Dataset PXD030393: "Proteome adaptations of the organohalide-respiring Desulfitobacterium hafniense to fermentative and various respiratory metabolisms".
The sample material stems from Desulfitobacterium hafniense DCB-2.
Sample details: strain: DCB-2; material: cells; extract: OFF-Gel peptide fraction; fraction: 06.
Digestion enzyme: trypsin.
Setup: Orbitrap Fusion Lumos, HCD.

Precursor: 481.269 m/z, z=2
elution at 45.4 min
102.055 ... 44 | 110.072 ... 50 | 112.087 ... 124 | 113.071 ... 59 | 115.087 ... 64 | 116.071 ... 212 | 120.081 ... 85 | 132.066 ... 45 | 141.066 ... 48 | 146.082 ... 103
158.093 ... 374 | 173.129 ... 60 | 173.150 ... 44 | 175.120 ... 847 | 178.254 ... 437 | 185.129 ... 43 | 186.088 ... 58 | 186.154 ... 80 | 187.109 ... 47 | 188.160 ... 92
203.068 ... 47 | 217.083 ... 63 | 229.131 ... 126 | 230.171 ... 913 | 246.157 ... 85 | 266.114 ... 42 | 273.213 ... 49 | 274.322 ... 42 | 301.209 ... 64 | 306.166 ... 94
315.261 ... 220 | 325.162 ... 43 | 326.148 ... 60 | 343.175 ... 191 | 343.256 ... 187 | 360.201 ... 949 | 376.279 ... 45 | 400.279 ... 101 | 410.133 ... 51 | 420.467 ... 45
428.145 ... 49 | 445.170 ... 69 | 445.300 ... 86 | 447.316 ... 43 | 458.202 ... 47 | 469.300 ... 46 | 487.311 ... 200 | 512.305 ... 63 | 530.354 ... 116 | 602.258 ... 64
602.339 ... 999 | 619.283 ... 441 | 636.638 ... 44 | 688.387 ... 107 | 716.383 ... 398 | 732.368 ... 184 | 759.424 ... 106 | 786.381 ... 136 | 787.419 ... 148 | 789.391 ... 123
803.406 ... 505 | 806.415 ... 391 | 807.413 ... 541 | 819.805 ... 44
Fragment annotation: 112.09 = Imm-R-17; 158.09 = y(1)-17; 175.12 = y(1); 186.09 = NA internal; 203.07 = SD internal; 229.13 = y(2)-17; 230.17 = tag ion; 246.16 = y(2); 315.26 = a(1); 343.18 = y(3)-17; 343.26 = b(1); 360.20 = y(3); 400.28 = b(2); 458.20 = y(4)-17; 469.30 = b(3)-18; 487.31 = b(3); 602.26 = y(6)-17; 602.34 = b(4); 619.28 = y(6); 688.39 = a(5); 716.38 = b(5); 759.42 = a(6); 787.42 = b(6)
Likeliest peptide: [TMT6plex]-IGSDNAR (confidence 99%)
Monoisotopic mass: 960.5191 Da; Intensity explained: 60%; Bond coverage: 6 of 6; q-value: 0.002; Protein: FAD:protein FMN transferase (Dhaf_1504, B8FP31); Organism: Desulfitobacterium hafniense; Order not fixed by the main ion series: none